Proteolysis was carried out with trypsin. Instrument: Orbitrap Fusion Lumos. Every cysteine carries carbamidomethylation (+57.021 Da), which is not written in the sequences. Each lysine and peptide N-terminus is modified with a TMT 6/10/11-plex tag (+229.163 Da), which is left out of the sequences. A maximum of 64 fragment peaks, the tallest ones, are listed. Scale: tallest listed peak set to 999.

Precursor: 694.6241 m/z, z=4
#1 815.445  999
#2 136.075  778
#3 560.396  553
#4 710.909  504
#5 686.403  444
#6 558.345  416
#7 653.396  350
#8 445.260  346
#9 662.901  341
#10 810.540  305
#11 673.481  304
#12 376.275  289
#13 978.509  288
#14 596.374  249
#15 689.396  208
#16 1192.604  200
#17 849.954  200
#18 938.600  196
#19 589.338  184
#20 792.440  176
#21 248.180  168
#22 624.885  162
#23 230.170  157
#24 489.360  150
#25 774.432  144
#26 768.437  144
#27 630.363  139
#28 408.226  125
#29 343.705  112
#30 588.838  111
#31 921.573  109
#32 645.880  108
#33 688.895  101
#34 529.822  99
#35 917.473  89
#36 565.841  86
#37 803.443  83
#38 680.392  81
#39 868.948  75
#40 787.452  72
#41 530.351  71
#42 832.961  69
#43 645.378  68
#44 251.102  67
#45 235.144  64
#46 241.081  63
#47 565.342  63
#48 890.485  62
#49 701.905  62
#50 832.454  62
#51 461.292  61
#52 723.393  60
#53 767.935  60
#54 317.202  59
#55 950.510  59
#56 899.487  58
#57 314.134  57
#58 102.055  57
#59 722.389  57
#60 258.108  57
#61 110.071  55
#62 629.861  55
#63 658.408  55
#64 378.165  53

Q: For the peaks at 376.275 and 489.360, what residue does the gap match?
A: The interval measures 113.085 and matches leucine or isoleucine (L/I), residue mass 113.084.

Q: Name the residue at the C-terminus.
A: K, that is, lysine.

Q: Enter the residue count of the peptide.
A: 21 residues in total.

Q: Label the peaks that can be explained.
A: y1 (376.275); y2 (489.360); y3 (560.396); y4 (673.481); y5 (810.540); y6 (938.600); y9^2+ (596.374); y10^2+ (624.885); y11^2+ (653.396); y12^2+ (710.909); y13^2+ (792.440); y14^2+ (849.954); y15^2+ (899.487); b1 (317.202); b2 (445.260); b3 (558.345); b4 (686.403); b5 (815.445); b6 (978.509); b8 (1192.604); y6-NH3 (921.573); y6-NH3^2+ (461.292); y15-H2O^2+ (890.485); a3 (530.351); a4 (658.408); a5 (787.452); a6 (950.510); int. QE (258.108); int. YVD (378.165); Imm-E (102.055); Imm-H (110.071); Imm-Y (136.075); whole tag (230.170)

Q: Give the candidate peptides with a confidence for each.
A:
1. SQIQEYVDYN(+0.98)GGPGVQHIALK - 0.99

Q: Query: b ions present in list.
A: b1, b2, b3, b4, b5, b6 and b8.

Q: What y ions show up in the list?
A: y1, y2, y3, y4, y5, y6, y9, y10, y11, y12, y13, y14 and y15.

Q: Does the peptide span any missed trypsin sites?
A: No missed cleavages.

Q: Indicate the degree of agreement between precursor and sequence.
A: The m/z calculates to 694.6234, so the error is +1.0 ppm.